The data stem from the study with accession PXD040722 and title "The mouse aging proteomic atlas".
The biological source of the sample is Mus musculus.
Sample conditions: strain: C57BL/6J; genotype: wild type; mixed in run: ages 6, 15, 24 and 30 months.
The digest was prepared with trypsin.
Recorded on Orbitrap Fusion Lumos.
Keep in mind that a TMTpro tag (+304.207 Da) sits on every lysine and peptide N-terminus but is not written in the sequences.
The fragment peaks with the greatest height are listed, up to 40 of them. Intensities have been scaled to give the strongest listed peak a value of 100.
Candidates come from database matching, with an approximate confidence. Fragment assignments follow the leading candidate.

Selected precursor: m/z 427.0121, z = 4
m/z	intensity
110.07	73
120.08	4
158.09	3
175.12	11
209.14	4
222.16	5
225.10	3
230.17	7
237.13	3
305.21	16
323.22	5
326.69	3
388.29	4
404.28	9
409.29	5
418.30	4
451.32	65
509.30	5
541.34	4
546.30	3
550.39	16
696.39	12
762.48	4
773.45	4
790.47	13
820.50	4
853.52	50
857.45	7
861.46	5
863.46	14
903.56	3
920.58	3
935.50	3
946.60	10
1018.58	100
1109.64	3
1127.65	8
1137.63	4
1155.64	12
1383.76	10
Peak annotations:
451.32 y1 +K
550.39 y2 +V
418.30 b1 +L
790.47 b4 +RSE
903.56 b5 +I
1018.58 b6 +D
1155.64 b7 +H
773.45 b4-NH3
1137.63 b7-H2O
762.48 a4
1127.65 a7
209.14 internal HV-CO
237.13 internal HV
110.07 immonium H
305.21 cleaved tag
Suggested sequence: LRSEIDHVK (prob. 0.99)
Modifications: only the fixed ones; Chemical formula: C63[13C]14H131N17[15N]4O21; Precursor mass error: +0.8 ppm; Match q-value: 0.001; Precursor neutral mass: 1704.019 Da